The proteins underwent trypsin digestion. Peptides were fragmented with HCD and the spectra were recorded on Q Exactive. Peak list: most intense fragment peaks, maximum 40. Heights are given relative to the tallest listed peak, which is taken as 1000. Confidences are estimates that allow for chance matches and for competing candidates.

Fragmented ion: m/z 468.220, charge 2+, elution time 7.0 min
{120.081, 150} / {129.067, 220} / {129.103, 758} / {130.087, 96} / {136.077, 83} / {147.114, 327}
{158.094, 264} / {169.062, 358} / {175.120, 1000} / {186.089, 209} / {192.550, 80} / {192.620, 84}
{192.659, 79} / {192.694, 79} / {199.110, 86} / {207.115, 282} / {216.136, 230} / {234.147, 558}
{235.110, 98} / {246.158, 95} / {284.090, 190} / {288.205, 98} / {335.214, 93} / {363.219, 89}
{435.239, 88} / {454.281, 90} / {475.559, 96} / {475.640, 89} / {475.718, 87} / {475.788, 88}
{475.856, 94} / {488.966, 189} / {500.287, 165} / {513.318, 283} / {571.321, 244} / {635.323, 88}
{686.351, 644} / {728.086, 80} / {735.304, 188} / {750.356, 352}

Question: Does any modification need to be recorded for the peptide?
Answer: Yes, the peptide has oxidation on M6.

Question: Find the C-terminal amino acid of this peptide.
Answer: The residue is arginine (R).

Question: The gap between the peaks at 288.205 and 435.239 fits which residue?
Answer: The residue mass of methionine (M) with oxidation is 147.035, which matches the gap of 147.034.

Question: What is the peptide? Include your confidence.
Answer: GQDAEM[Oxidation]LR
Confidence: 0.99

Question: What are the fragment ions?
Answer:
175.120	y1
686.351	y6-CH4SO
169.062	b2-NH3
750.356	y6
158.094	a2
571.321	y5-CH4SO
186.089	b2
284.090	b3-NH3
500.287	y4-CH4SO
288.205	y2
435.239	y3
635.323	y5

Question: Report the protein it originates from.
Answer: Testis-specific Y-encoded-like protein 1 (TSPYL1, Q9H0U9), residues 295 to 302.

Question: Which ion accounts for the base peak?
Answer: At m/z 175.120: y1, corresponding to the last residue (R), charge 1+.

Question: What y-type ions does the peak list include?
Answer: y1, y2, y3, y5 and y6.

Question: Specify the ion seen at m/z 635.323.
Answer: Ion: y5. m/z: 635.323. Corresponds to the last 5 residues (AEMLR), charge 1+.